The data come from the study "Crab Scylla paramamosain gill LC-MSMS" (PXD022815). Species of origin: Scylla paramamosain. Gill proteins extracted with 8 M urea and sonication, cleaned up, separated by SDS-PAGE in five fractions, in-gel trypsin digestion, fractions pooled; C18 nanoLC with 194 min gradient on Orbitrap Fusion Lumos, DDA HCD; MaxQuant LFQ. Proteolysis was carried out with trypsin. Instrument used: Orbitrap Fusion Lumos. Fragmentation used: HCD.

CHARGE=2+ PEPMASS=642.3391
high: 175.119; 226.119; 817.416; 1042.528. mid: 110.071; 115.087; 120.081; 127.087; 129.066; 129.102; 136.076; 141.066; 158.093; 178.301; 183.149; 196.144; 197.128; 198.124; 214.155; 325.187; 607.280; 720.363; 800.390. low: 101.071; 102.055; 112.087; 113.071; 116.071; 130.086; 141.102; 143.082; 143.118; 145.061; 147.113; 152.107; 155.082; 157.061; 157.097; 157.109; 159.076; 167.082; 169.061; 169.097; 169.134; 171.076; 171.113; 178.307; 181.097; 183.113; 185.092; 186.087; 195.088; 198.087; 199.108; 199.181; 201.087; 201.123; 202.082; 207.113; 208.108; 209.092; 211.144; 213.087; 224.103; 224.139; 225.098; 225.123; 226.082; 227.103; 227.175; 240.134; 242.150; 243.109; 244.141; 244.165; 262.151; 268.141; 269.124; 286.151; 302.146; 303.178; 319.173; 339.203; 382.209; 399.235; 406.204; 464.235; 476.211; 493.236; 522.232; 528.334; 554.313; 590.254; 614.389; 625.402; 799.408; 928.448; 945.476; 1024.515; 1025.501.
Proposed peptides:
* QLPQPINSSGSR (firm, 99%)
Formula: C53H90N18O19
Calculated monoisotopic mass: 1282.6630 Da
Precursor mass error: +0.5 ppm
Explained intensity: 52%
Bond coverage: 10 of 11
Observed mass: 1282.664 Da
Labelled peaks:
- 175.119: y1+
- 262.151: y2+
- 319.173: y3+
- 406.204: y4+
- 493.236: y5+
- 607.280: y6+
- 720.363: y7+
- 817.416: y8+
- 945.476: y9+
- 1042.528: y10+
- 242.150: b2+
- 339.203: b3+
- 157.109: y1-H2O+
- 158.093: y1-NH3+
- 244.141: y2-H2O+
- 302.146: y3-NH3+
- 476.211: y5-NH3+
- 590.254: y6-NH3+
- 799.408: y8-H2O+
- 800.390: y8-NH3+
- 928.448: y9-NH3+
- 464.235: y9-H2O++
- 1024.515: y10-H2O+
- 1025.501: y10-NH3+
- 224.139: b2-H2O+
- 225.123: b2-NH3+
- 101.071: a1+
- 214.155: a2+
- 145.061: int SG
- 183.149: int LP-CO
- 198.124: int PQ-CO
- 202.082: int NS
- 211.144: int LP
- 226.119: int PQ
- 325.187: int PIN
- 112.087: R-NH3 immonium